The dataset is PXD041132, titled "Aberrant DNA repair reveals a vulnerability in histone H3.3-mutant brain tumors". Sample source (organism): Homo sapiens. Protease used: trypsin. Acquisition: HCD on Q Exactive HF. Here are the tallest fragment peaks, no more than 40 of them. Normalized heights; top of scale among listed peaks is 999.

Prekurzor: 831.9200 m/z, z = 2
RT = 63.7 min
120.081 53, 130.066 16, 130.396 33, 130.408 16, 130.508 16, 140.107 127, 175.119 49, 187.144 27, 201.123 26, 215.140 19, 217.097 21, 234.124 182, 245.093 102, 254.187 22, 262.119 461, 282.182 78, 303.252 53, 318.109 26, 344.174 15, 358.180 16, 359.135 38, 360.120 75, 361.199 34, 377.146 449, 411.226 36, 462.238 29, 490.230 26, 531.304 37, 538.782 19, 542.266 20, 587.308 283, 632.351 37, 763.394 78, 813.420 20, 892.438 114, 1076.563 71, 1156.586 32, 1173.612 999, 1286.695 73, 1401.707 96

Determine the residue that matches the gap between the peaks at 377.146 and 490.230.
The separation is 113.084, consistent with leucine or isoleucine (L/I) at residue mass 113.084.

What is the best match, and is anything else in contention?
- NFDIPK[Propionyl]EMTGIWR, fairly confident

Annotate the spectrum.
immonium F at 120.081 | y1 at 175.119 | a2 at 234.124 | b2-NH3 at 245.093 | internal PK[Propionyl]-CO at 254.187 | b2 at 262.119 | internal PK[Propionyl] at 282.182 | y2-NH3 at 344.174 | b3-H2O at 359.135 | b3-NH3 at 360.120 | y2 at 361.199 | b3 at 377.146 | internal PK[Propionyl]E at 411.226 | a4 at 462.238 | b4 at 490.230 | y4 at 531.304 | y8++ at 538.782 | internal PK[Propionyl]EM at 542.266 | y9++ at 587.308 | y5 at 632.351 | y6 at 763.394 | y7 at 892.438 | y8 at 1076.563 | y9-NH3 at 1156.586 | y9 at 1173.612 | y10 at 1286.695

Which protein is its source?
Chloride intracellular channel protein 4 (CLIC4, Q9Y696), residues 207 to 219.

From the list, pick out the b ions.
b2, b3 and b4.

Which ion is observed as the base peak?
m/z 1173.612: y9, the last 9 residues (PKEMTGIWR), charge 1+.